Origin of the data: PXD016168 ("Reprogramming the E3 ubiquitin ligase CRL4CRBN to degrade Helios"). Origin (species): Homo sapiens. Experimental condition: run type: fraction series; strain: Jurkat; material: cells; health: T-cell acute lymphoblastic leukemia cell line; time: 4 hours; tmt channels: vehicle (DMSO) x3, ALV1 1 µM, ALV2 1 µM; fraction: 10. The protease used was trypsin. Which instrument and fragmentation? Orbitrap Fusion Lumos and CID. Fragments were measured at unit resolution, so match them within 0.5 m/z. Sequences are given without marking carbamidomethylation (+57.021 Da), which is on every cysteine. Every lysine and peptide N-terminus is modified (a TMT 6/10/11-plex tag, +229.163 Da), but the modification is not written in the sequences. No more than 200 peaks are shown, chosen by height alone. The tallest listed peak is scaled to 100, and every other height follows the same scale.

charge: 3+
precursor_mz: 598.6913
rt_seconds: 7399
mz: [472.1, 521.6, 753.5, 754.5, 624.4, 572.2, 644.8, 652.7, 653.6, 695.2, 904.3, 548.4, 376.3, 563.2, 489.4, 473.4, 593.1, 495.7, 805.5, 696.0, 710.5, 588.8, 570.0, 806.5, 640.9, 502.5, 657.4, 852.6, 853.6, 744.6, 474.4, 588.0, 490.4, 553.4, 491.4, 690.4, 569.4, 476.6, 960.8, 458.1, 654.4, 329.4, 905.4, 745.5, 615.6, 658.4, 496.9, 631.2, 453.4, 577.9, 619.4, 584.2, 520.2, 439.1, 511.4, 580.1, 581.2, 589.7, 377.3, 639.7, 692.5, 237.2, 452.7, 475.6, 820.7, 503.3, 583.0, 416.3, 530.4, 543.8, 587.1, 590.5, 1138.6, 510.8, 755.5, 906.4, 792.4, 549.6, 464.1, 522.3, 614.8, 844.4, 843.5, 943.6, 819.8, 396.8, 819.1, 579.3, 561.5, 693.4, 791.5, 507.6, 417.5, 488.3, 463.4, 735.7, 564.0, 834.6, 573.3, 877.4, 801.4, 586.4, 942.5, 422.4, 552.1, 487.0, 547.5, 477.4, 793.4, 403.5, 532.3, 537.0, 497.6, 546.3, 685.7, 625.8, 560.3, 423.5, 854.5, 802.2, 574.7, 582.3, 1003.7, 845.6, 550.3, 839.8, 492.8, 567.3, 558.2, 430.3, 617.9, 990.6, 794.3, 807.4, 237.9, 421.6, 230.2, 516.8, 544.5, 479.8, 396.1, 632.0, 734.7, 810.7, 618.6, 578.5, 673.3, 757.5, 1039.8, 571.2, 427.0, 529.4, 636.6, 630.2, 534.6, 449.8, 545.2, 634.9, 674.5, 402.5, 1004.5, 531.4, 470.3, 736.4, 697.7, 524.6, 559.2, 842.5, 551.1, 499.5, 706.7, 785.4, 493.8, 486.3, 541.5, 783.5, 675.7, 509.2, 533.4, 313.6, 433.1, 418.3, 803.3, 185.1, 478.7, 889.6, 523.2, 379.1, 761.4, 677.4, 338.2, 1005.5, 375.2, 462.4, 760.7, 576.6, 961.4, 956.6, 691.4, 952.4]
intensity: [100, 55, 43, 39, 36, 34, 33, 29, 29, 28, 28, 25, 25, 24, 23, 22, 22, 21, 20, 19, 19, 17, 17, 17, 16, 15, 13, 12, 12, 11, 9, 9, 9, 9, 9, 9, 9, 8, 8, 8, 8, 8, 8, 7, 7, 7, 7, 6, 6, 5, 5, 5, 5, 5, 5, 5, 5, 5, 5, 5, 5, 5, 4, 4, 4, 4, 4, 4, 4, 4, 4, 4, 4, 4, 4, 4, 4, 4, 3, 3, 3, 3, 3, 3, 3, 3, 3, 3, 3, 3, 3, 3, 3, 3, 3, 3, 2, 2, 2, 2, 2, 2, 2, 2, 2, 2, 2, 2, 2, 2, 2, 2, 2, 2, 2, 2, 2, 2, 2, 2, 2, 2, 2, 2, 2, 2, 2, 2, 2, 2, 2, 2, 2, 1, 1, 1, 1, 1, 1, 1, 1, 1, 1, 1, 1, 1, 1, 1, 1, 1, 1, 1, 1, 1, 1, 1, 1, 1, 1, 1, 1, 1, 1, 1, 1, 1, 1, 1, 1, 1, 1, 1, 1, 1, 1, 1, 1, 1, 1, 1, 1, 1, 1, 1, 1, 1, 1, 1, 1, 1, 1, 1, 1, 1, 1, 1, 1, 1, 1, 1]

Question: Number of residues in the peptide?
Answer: Its length is 11 residues.

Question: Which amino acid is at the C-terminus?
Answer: Lysine (K).

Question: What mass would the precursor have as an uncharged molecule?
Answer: The value is 1793.052 Da, the product of (m/z − 1.00728) and 3.

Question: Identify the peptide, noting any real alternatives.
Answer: ADLYIHVTYIK (prob. 99%)

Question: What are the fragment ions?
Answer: y1 (376.3), b2 (416.3), b6++ (472.1), y2 (489.4), y2 13C (490.4), y6++ (495.7), b7++ (521.6), b8++ (572.2), p-H2O+++ (593.1), y8-H2O++ (624.4), y9++ (690.4), b4 (692.5), y4 (753.5), b5 (805.5), y5 (852.6), b6 (942.5)

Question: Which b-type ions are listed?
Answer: b2, b4, b5, b6, b7 and b8.